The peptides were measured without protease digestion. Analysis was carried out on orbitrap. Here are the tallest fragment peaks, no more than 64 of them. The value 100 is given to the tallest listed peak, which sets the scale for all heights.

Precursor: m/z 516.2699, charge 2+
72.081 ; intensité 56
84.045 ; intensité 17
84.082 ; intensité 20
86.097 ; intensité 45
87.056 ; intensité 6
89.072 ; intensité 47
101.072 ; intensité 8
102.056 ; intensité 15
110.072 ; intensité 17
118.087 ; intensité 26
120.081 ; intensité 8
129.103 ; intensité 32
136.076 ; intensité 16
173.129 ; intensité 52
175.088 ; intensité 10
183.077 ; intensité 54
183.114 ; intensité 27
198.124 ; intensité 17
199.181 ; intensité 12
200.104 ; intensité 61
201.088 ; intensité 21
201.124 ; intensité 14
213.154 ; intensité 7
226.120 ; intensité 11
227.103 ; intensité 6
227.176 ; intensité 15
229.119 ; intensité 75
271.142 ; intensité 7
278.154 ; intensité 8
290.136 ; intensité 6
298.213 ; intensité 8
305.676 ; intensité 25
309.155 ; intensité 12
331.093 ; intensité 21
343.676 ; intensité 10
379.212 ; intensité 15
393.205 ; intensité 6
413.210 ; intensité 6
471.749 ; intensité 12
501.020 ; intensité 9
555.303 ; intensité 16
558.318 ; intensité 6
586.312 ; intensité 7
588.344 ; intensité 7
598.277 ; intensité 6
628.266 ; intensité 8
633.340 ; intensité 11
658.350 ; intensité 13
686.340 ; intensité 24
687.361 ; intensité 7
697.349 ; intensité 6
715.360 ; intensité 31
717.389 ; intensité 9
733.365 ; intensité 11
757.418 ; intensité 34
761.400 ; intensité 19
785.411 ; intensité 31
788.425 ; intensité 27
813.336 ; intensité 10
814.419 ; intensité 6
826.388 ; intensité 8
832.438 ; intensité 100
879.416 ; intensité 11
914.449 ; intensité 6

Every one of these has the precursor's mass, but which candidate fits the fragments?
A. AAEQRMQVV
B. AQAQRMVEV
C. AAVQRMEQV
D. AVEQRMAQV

Chosen: B (AQAQRMVEV). Totals of matched b and y ions: 2 for A, 13 for B, 2 for C and 3 for D.

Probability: 0.99
Assignments:
| m/z | ion |
|---|---|
| 118.087 | y1 +V |
| 633.340 | y5 |
| 761.400 | y6 +Q |
| 832.438 | y7 +A |
| 200.104 | b2 +AQ |
| 271.142 | b3 +A |
| 555.303 | b5 +QR |
| 278.154 | b5²⁺ |
| 686.340 | b6 +M |
| 343.676 | b6²⁺ |
| 785.411 | b7 +V |
| 393.205 | b7²⁺ |
| 914.449 | b8 +E |
| 229.119 | y2-H2O |
| 814.419 | y7-H2O |
| 471.749 | y8-H2O²⁺ |
| 183.077 | b2-NH3 |
| 658.350 | a6 |
| 757.418 | a7 |
| 72.081 | imm V |
| 84.045 | imm E-H2O |
| 101.072 | imm Q |
| 102.056 | imm E |